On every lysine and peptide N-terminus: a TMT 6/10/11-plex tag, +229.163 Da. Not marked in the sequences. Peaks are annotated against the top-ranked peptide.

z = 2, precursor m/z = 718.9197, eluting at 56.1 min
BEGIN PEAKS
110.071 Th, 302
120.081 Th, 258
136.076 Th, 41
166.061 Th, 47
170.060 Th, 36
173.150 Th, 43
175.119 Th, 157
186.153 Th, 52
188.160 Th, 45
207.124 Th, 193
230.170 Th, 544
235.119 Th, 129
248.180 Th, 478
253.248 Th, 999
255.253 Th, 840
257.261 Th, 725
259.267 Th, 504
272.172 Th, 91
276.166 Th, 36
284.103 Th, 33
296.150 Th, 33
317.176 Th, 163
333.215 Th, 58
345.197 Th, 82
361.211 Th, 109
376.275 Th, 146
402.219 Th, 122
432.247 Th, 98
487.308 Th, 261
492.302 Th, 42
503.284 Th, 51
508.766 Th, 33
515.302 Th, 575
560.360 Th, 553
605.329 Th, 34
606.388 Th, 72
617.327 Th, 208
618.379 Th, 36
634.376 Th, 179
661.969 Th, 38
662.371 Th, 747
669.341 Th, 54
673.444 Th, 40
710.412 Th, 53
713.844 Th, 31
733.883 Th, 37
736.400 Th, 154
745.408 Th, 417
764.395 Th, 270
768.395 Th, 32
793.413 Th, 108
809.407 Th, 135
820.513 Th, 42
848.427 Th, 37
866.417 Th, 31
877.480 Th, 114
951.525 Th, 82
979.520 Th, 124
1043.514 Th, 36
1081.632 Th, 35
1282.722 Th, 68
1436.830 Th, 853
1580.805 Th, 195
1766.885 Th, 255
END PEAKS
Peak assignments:
m/z 376.275: y1
m/z 560.360: y3
m/z 673.444: y4
m/z 820.513: y5
m/z 361.211: b1
m/z 432.247: b2
m/z 503.284: b3
m/z 617.327: b4
m/z 764.395: b5
m/z 877.480: b6
m/z 333.215: a1
m/z 736.400: a5
m/z 710.412: p-NH3++
m/z 1436.830: p
m/z 120.081: immonium F
m/z 230.170: whole tag
Leading candidate: MAANFIPSK
How sure: 0.99
Modified residues: only the fixed ones
Theoretical neutral mass: 1435.8263 Da
Precursor error: -1.0 ppm
Matched intensity: 29%
Bonds covered: 7 of 8
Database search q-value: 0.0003
Protein's organism: Pisum sativum
Measured neutral mass: 1435.825 Da

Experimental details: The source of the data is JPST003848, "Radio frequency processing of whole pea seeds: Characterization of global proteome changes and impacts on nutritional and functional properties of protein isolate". Taxon: Lathyrus oleraceus subsp. oleraceus. Conditions of this sample: material: seed protein isolate. Digestion of the proteins employed trypsin. Note that the instrument was Q Exactive.